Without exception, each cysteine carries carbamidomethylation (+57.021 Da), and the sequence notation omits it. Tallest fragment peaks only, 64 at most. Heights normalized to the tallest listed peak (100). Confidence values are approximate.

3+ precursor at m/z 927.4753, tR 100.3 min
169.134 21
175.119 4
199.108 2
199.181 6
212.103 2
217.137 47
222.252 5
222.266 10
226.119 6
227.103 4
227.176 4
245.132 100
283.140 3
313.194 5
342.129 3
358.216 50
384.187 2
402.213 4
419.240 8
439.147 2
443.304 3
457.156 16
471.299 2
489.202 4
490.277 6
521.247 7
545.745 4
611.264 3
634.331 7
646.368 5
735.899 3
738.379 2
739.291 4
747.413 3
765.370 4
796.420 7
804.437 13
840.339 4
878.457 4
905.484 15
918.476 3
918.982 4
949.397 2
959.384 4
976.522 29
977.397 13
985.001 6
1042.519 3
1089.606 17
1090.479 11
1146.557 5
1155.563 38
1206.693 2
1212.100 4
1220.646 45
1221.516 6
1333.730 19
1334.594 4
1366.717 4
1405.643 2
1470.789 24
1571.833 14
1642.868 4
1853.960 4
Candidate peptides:
- IMLLPEDDPNATHIMIATGTGVAPFR 99%
Mods: none
Elemental formula: C123H198N32O37S2
Theoretical neutral mass: 2779.4037 Da
Error: +0.1 ppm
Explained intensity: 81%
Bonds covered: 20 of 25
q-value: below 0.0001
Measured neutral mass: 2779.404 Da
What each peak is: {"245.132": "b2", "358.216": "b3", "217.137": "a2", "1220.646": "y12", "1155.563": "y22++", "976.522": "y10", "1470.789": "y14", "1333.730": "y13", "1089.606": "y11", "457.156": "PEDD internal", "905.484": "y9", "1571.833": "y15", "804.437": "y8", "419.240": "y3", "634.331": "PNATHI internal", "521.247": "PNATH internal", "490.277": "y4", "985.001": "y19++", "199.181": "LL-CO internal", "646.368": "y6", "1146.557": "y22-H2O++", "402.213": "y3-NH3", "1853.960": "y18", "227.176": "LL internal", "918.982": "y18-NH3++", "1642.868": "y16", "175.119": "y1", "227.103": "PE internal", "1212.100": "y23++", "747.413": "y7", "342.129": "PED internal", "735.899": "y14++", "443.304": "a4", "1042.519": "y20++", "283.140": "PNA internal", "918.476": "y18-H2O++", "199.108": "PE-CO internal", "384.187": "PNAT internal", "212.103": "PN internal", "471.299": "b4"}

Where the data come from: Sample organism: Cajanus cajan. Sample conditions: material: leaf. Digestion protease: trypsin. The instrument used was Q Exactive HF.